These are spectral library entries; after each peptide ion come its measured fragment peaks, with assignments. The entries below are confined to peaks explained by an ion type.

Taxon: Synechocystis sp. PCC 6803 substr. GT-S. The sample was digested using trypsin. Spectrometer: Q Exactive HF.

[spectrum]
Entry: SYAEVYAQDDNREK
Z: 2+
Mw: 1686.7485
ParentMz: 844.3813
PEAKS
201.087:75 <internal AE>
223.106:248 <a2>
251.102:261 <b2>
322.139:343 <b3>
433.170:73 <b4-H2O>
451.181:508 <b4>
488.224:69 <y8²⁺>
522.255:74 <a5>
546.299:214 <y4>
550.251:224 <b5>
619.297:95 <y10²⁺>
661.327:110 <y5>
683.815:100 <y11²⁺>
719.336:350 <y12²⁺>
776.350:101 <y6>
904.419:207 <y7>
975.443:401 <y8>
1138.515:999 <y9>
1237.567:124 <y10>
1366.616:75 <y11>
1437.653:95 <y12>
Certainty: almost certain

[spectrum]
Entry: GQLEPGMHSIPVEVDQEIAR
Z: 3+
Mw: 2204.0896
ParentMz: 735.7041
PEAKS
169.061:318 <b2-NH3>
169.133:143 <internal PV-CO>
175.119:98 <y1>
186.087:873 <b2>
197.128:140 <internal PV>
243.133:130 <internal LE>
246.156:60 <y2>
258.108:94 <internal QE>
299.171:300 <b3>
326.171:118 <internal PVE>
359.240:78 <y3>
411.186:86 <b4-NH3>
423.181:106 <internal PGMH>
428.213:134 <b4>
488.284:71 <y4>
510.212:115 <internal PGMHS>
578.303:247 <y10²⁺>
616.340:238 <y5>
623.296:264 <internal PGMHSI>
731.367:325 <y6>
737.871:102 <b14²⁺>
746.892:65 <y13²⁺>
747.395:90 <y13²⁺+i>
830.437:240 <y7>
880.441:85 <y16-H2O²⁺>
889.449:650 <y16²⁺>
889.949:786 <y16²⁺+i>
944.963:166 <y17-H2O²⁺>
953.969:81 <y17²⁺>
954.466:161 <y17²⁺+i>
959.478:378 <y8>
971.478:86 <b18-H2O²⁺>
1010.516:209 <y18²⁺>
1011.012:294 <y18²⁺+i>
1032.498:83 <b10-H2O>
1033.493:86 <b10-H2O+i>
1050.498:205 <b10>
1058.548:97 <y9>
1155.600:999 <y10>
1268.673:96 <y11>
1355.724:113 <y12>
Certainty: almost certain